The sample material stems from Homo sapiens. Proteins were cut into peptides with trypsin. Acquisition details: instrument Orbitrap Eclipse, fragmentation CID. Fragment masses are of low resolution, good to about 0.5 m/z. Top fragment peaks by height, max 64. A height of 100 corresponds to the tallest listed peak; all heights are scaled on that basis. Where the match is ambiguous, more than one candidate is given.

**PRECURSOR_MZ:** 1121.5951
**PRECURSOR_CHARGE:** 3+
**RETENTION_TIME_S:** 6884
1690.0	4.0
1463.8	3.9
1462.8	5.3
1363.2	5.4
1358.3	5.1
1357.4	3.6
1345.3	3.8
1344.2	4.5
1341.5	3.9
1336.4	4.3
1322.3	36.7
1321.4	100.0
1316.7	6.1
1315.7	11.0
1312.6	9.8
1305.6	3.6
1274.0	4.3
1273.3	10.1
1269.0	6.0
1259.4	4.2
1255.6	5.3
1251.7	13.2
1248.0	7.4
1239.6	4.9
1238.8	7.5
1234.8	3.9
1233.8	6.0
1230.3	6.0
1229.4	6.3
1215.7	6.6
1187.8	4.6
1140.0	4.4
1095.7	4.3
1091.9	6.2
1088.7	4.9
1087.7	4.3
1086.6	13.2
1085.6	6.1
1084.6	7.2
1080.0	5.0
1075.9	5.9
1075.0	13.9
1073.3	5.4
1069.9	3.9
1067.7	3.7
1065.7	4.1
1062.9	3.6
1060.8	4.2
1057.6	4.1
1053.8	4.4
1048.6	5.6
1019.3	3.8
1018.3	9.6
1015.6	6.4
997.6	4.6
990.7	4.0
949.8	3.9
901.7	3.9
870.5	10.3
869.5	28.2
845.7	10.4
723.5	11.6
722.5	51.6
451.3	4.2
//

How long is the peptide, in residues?
24 residues long.

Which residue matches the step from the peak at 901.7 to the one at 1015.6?
A gap of 113.9 fits asparagine (N), residue mass 114.0.

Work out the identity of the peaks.
ion	m/z
y1	451.3
y4	722.5
y4+i	723.5
b12(2+)	845.7
y5	869.5
y5+i	870.5
b5	901.7
b6	1015.6
b15(2+)	1018.3
b16-H2O(2+)	1065.7
b16(2+)	1075.0
y7	1084.6
y7+i	1085.6
b7	1086.6
b7+i	1087.7
y16(2+)	1088.7
b8	1187.8
y8	1215.7
b19-H2O(2+)	1238.8
b20-H2O(2+) or b20-NH3(2+)	1312.6
b9	1315.7
b9+i	1316.7
b20(2+)	1321.4
b10	1462.8
b10+i	1463.8
b12	1690.0

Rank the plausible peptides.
{"(+304.21)-LLQELNATQFNITDEIMSQFPSSK(+304.21)": 0.99}

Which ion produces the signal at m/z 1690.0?
mz=1690.0; ion=b12; description=the first 12 residues (LLQELNATQFNI), charge 1+

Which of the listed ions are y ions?
y1, y4, y5, y7, y8 and y16.